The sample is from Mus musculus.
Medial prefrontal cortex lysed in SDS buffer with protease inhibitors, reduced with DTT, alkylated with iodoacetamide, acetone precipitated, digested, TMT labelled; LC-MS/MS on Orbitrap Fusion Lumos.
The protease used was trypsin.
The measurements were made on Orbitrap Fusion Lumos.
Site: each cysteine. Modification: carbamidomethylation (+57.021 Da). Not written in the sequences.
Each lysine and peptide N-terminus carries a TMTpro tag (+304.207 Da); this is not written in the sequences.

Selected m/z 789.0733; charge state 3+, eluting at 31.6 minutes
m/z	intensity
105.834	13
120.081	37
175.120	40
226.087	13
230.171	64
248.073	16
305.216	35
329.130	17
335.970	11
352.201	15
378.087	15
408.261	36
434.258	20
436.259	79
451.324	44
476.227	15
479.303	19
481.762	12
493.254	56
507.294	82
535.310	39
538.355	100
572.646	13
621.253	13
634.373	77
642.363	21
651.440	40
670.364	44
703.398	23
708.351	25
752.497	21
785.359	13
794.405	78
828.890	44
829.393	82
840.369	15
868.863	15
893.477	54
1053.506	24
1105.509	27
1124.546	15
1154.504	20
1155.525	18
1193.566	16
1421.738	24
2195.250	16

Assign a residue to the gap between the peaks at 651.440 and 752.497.
The match is threonine (T): gap 101.057, residue mass 101.048.

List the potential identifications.
- ETVCVCASCNQTLSK (confidence 90%)

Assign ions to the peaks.
cleaved tag = 305.216; b1 = 434.258; y1 = 451.324; b2 = 535.310; y2 = 538.355; b3 = 634.373; y3 = 651.440; y4 = 752.497; b4 = 794.405; b5 = 893.477; b6 = 1053.506; b7 = 1124.546; b8-H2O = 1193.566

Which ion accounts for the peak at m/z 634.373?
The peak at m/z 634.373 comes from b3, that is, the first 3 residues (ETV), charge 1+.

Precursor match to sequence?
+10.5 ppm, based on a calculated m/z of 789.0650.

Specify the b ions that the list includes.
b1, b2, b3, b4, b5, b6 and b7.